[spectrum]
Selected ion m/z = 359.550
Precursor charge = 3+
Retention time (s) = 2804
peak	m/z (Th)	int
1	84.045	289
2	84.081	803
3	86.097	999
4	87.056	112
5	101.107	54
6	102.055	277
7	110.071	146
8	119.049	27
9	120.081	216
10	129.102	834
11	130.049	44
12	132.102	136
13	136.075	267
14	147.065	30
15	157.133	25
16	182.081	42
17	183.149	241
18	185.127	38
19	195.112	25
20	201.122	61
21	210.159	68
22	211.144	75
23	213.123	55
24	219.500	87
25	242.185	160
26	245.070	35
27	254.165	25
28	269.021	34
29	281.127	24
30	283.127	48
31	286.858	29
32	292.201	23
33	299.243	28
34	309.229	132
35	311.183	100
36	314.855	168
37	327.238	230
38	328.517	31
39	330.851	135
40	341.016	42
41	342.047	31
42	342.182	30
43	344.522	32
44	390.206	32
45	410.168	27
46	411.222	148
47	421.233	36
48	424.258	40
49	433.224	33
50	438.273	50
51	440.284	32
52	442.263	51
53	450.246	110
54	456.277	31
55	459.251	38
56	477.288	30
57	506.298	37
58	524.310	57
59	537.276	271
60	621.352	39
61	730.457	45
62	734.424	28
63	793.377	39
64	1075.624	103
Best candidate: KVVEPLKTY (confidence 0.99)
PTMs: none | Monoisotopic mass: 1075.6277 Da | Bonds covered: 6 of 8 | Source protein: CBY1-interacting BAR domain-containing protein 1 (CIBAR1, A1XBS5) | Residues: 94-102 | Protein's organism: Homo sapiens
Assignments:
* 84.045 = imm(E-H2O)
* 84.081 = imm(K-NH3)
* 86.097 = imm(L/I)
* 101.107 = a1
* 102.055 = imm(E)
* 136.075 = imm(Y)
* 182.081 = y1
* 210.159 = b2-H2O
* 211.144 = b2-NH3
* 283.127 = y2
* 299.243 = a3
* 309.229 = b3-H2O
* 311.183 = y5^2+
* 327.238 = b3
* 411.222 = y3
* 438.273 = b4-H2O
* 440.284 = internal PLKT
* 456.277 = b4
* 506.298 = y4-H2O
* 524.310 = y4
* 621.352 = y5

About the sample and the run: The analysed material came from Homo sapiens. Experimental condition: extract: MHC class I immunoprecipitated peptides. No protease digestion was performed before the peptides were measured. The instrument in this experiment was orbitrap.